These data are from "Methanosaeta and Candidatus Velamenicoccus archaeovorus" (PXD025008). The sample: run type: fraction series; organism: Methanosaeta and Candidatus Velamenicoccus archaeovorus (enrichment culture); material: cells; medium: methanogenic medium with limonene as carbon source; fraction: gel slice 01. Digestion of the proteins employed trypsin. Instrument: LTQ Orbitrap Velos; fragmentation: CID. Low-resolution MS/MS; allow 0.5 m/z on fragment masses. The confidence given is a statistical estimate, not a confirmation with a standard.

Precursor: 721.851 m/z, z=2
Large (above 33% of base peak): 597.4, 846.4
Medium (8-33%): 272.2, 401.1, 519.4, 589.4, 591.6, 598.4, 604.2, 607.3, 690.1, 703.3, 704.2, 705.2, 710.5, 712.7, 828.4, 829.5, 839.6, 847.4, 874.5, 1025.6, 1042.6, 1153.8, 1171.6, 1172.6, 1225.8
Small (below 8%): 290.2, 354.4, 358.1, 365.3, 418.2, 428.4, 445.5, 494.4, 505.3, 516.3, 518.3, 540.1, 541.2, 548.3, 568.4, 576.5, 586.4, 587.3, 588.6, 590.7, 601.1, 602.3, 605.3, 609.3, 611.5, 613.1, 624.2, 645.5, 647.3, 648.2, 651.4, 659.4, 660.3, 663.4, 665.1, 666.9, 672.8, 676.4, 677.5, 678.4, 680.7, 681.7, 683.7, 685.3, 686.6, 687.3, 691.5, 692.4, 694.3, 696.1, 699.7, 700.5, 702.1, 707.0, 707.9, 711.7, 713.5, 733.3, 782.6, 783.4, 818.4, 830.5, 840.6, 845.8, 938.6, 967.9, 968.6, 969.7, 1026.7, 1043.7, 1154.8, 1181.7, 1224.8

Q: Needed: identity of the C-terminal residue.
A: R, arginine.

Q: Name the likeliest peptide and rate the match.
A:
- AM(ox)AQGEELPVEPR - 99%

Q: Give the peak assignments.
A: y5 597.4, y6 710.5, y7 839.6, y8 968.6, y9 1025.6, y10 1153.8, y11 1224.8, b3 290.2, b4 418.2, b6 604.2, b7 733.3, b8 846.4, b10 1042.6, b11 1171.6, y6-H2O 692.4, b6-H2O 586.4, b6-NH3 587.3, b8-H2O 828.4, b8-NH3 829.5, y2 or b3-H2O 272.2, y3 or b4-NH3 401.1, precursor-H2O 2+ 712.7, y5 iso1 598.4, b6 iso1 605.3, y6 iso1 711.7, b8-NH3 iso1 830.5, y7 iso1 840.6, b8 iso1 847.4, y9 iso1 1026.7, b10 iso1 1043.7, y10 iso1 1154.8, b11 iso1 1172.6

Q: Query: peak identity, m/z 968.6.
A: You are looking at y8 at m/z 968.6, which corresponds to the last 8 residues (EELPVEPR), charge 1+.

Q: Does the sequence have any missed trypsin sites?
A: It has none.